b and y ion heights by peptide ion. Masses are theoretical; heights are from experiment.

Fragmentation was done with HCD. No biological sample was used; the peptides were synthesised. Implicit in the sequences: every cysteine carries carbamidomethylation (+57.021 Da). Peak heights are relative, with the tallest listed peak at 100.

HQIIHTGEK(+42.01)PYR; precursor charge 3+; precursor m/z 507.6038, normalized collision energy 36
175.119 31 y1
266.125 54 b2
315.180 26 b5 2+
365.703 6 b6 2+
367.695 4 y5 2+
379.209 52 b3
435.235 76 y3
458.735 5 b8 2+
492.293 74 b4
515.259 20 y8 2+
543.788 6 b9 2+
605.341 55 y4
629.352 4 b5
734.383 25 y5
791.405 100 y6
892.452 99 y7
1029.511 25 y8
1142.595 13 y9

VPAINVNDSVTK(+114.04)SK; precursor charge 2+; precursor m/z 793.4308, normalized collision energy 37
147.113 9 y1
197.128 92 b2
234.145 24 y2
268.166 100 b3
381.250 11 b4
476.283 60 y3
495.293 37 b5
577.330 89 y4
676.399 23 y5
763.431 41 y6
878.458 34 y7
992.501 77 y8
1091.569 49 y9
1205.612 53 y10
1318.696 24 y11
1389.733 23 y12

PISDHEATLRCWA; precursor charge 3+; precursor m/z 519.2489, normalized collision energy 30
211.144 18 b2
275.635 46 b5 2+
276.134 14 y2
340.156 66 b6 2+
375.674 28 b7 2+
413.203 12 b4
426.198 5 b8 2+
436.165 5 y3
550.262 22 b5
560.791 8 b10 2+
572.272 31 y9 2+
592.266 20 y4
629.785 9 y10 2+
640.806 15 b11 2+
673.301 100 y11 2+
705.350 30 y5
729.843 71 y12 2+
806.398 53 y6
877.435 63 y7
1006.477 25 y8

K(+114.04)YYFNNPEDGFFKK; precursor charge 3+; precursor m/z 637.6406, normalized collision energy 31
136.074 36 immonium Y
147.113 36 y1
275.208 12 y2
406.208 18 b2
422.276 20 y3
472.717 10 b6 2+
484.248 100 y8 2+
541.269 8 y9 2+
569.272 43 b3
626.366 36 y5
716.340 35 b4
741.393 70 y6
753.357 18 y12 2+
830.383 48 b5
834.888 11 y13 2+
870.436 36 y7
944.426 36 b6
967.488 81 y8
1081.531 9 y9
1195.574 7 y10

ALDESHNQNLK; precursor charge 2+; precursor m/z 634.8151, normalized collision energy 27
147.113 27 y1
185.128 27 b2
260.197 18 y2
300.155 27 b3
374.240 9 y3
420.720 9 y7 2+
485.241 27 y8 2+
505.220 9 b9 2+
542.755 100 y9 2+
599.297 36 y10 2+
616.341 36 y5
653.289 18 b6
753.400 36 y6
840.432 36 y7
895.390 9 b8
969.475 18 y8
1009.433 18 b9
1084.502 45 y9
1122.517 27 b10

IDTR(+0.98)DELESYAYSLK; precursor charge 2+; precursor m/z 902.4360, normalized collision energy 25
147.113 14 y1
229.118 25 b2
260.197 13 y2
330.166 21 b3
347.229 55 y3
487.251 16 b4
510.292 37 y4
581.329 36 y5
602.278 13 b5
647.794 2 b11 2+
731.321 14 b6
737.857 11 y12 2+
744.393 27 y6
788.380 54 y13 2+
831.425 86 y7
844.405 9 b7
845.894 6 y14 2+
960.467 95 y8
973.447 9 b8
1060.479 3 b9
1073.551 60 y9
1202.594 39 y10
1223.543 2 b10
1294.580 5 b11
1317.621 100 y11
1457.643 9 b12
1474.706 6 y12
1575.754 2 y13
1690.781 2 y14

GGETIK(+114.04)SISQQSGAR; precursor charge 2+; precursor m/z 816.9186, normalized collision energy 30
115.050 3 b2
175.119 6 y1
244.093 6 b3
303.178 7 y3
345.140 20 b4
390.210 12 y4
458.225 9 b5
518.268 11 y5
588.310 21 y10 2+
644.852 10 y11 2+
646.327 13 y6
695.376 9 y12 2+
700.362 19 b6
733.359 59 y7
759.897 30 y13 2+
787.394 7 b7
788.408 9 y14 2+
846.443 29 y8
900.479 6 b8
933.475 100 y9
1115.569 2 b10
1175.613 66 y10
1288.697 10 y11
1389.745 3 y12

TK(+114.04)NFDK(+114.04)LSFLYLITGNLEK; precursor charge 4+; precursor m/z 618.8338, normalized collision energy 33
147.113 10 y1
276.155 6 y2
331.179 7 y6 2+
344.193 8 b2
387.721 5 y7 2+
389.239 6 y3
458.236 6 b3
503.282 5 y4
538.280 5 b7 2+
560.304 38 y5
581.796 3 b8 2+
605.304 5 b4
638.344 3 b14 3+
655.330 11 b9 2+
661.352 100 y6
711.872 17 b10 2+
720.331 6 b5
774.436 51 y7
793.404 14 b11 2+
849.946 7 b12 2+
887.520 18 y8
962.469 7 b6
1050.583 6 y9
1075.553 11 b7
1162.585 5 b8

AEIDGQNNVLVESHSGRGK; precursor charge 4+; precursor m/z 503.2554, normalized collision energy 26
201.087 22 b2
314.171 5 b3
357.196 2 y10 3+
364.694 5 y7 2+
429.215 14 y8 2+
478.749 34 y9 2+
504.289 3 y5
535.291 100 y10 2+
584.825 21 y11 2+
603.978 9 y17 3+
614.278 4 b6
641.847 8 y12 2+
698.868 11 y13 2+
728.380 4 y7
791.408 7 y15 2+
842.364 10 b8
848.922 8 y16 2+
857.422 5 y8
941.432 2 b9